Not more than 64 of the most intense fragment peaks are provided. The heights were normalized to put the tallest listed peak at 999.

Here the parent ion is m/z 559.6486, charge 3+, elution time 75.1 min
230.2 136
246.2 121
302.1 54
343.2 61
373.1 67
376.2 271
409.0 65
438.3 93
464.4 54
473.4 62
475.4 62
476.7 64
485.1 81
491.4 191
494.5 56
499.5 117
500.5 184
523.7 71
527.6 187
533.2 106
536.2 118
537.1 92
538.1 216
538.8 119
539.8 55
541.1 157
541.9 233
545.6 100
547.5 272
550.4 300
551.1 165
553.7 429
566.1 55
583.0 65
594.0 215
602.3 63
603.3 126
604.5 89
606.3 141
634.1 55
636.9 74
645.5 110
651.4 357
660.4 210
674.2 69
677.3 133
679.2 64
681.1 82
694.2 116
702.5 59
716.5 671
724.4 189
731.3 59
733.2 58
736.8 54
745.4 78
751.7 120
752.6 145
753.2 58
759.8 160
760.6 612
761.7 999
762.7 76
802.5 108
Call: (tmt)-SASQAQLRDDK(tmt), secure
Mass error: -1.1 ppm | Explained intensity: 28% | Cleavages seen: 8 of 10 | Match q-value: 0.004 | Species: Rattus norvegicus | Order not fixed by the main ion series: A5-Q6, L7-R8
Fragment ions: y(2)++ 246.2, y(1) 376.2, y(5)++ 438.3, y(2)-H2O 473.4, b(3) 475.4, y(2) 491.4, b(8)++ 536.2, y(7)++ 538.1, parent-H2O+++ 553.7, b(9)++ 594.0, b(4) 603.3, y(3) 606.3, y(9)++ 645.5, b(10)++ 651.4, y(10)++ 681.1, y(4)-NH3 745.4, b(6) 802.5

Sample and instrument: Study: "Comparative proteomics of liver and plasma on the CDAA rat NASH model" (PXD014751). Sample source (organism): Rattus norvegicus. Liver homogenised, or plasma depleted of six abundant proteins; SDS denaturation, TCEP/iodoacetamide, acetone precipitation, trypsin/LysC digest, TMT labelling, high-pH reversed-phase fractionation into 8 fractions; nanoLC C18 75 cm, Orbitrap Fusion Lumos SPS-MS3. Experimental condition: strain: Han Wistar (RjHan:WI); time: 12 weeks on diet; diet: CDAA and CSAA animals mixed in one TMT plex. Proteins were digested with trypsin. Setup: Orbitrap Fusion Lumos, CID. Expect fragment mass errors of up to 0.5 m/z.